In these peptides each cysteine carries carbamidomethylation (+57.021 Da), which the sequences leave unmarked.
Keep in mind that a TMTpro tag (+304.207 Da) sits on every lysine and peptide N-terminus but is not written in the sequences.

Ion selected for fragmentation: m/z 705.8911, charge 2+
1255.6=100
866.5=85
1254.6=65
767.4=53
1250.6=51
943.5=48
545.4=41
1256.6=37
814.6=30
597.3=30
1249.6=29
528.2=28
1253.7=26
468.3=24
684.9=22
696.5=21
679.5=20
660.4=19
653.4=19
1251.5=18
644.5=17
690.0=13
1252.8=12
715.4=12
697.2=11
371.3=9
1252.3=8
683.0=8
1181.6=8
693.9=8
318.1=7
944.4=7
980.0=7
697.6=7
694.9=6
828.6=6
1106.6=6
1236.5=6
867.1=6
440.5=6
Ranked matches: {"YEVAVPLCR": "near certain"}
Mods: only the fixed ones; Calculated monoisotopic mass: 1409.7662 Da; Intensity explained: 45%; Taxon: Mus musculus; Precursor neutral mass: 1409.768 Da; Order not shown by the fragments: P6-R9
Marked peaks: 866.5 is b5, 767.4 is b4, 943.5 is y8, 545.4 is y4, 814.6 is y7, 597.3 is b2, 528.2 is y4-NH3, 468.3 is b1, 696.5 is b3, 644.5 is y5, 715.4 is y6, 697.2 is p-H2O^2+, 318.1 is y2-NH3, 944.4 is y8 iso1, 440.5 is a1

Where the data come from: Sample organism: Mus musculus. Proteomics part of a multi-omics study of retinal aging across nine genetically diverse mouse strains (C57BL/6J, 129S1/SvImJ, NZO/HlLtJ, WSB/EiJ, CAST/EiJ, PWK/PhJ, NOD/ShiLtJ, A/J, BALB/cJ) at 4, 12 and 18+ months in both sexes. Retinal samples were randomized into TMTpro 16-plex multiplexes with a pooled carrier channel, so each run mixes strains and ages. Peptides were produced with trypsin as the protease. Measured on Orbitrap Eclipse (CID). MS2 resolution: low (0.5 m/z tolerance).